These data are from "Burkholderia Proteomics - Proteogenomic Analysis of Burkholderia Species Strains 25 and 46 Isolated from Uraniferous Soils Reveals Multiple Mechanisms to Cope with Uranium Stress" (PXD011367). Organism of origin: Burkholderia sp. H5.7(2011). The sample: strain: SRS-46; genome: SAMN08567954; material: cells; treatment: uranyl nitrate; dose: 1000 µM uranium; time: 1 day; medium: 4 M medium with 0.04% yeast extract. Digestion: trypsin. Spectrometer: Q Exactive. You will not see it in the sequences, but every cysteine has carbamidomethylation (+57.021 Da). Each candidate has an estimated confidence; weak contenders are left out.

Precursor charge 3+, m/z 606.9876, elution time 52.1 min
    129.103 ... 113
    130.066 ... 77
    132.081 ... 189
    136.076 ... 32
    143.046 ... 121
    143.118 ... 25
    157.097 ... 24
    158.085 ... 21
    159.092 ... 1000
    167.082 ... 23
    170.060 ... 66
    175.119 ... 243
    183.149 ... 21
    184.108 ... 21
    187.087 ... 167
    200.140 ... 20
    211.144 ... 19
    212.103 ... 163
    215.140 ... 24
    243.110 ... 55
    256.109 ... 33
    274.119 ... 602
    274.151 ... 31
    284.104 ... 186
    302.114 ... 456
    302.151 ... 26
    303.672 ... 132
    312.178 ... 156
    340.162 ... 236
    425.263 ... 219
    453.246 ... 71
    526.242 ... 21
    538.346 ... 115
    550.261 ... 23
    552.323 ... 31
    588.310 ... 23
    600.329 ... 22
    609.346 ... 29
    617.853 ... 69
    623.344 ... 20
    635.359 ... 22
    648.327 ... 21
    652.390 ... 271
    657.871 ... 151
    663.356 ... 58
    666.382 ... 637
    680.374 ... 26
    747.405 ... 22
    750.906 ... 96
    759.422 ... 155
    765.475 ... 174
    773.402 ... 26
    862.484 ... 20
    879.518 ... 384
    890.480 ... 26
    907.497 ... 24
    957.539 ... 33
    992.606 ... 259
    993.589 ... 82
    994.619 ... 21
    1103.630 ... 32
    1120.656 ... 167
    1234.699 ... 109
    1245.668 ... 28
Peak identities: {"175.119": "y1", "312.178": "y2", "425.263": "y3", "538.346": "y4", "652.390": "y5", "765.475": "y6", "879.518": "y7", "992.606": "y8", "1120.656": "y9", "1234.699": "y10", "617.853": "y10²⁺", "666.382": "y11²⁺", "759.422": "y12²⁺", "302.114": "b2", "635.359": "y5-NH3", "862.484": "y7-NH3", "1103.630": "y9-NH3", "552.323": "y9-NH3²⁺", "609.346": "y10-NH3²⁺", "657.871": "y11-NH3²⁺", "750.906": "y12-NH3²⁺", "284.104": "b2-H2O", "274.119": "a2", "184.108": "PN-CO internal", "212.103": "PN internal", "243.110": "NQ internal", "340.162": "PNQ internal", "453.246": "PNQL internal", "526.242": "WPNQ internal", "680.374": "PNQLNL internal", "159.092": "immonium W"}
Interpretation: DWWPNQLNLNILHR
Posterior probability: 0.99
Elemental formula: C84H123N25O21; Error: +4.6 ppm; Share of listed intensity explained: 79%; Bonds covered: 12 of 13; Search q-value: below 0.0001; Residues the ladder does not order: D1-W2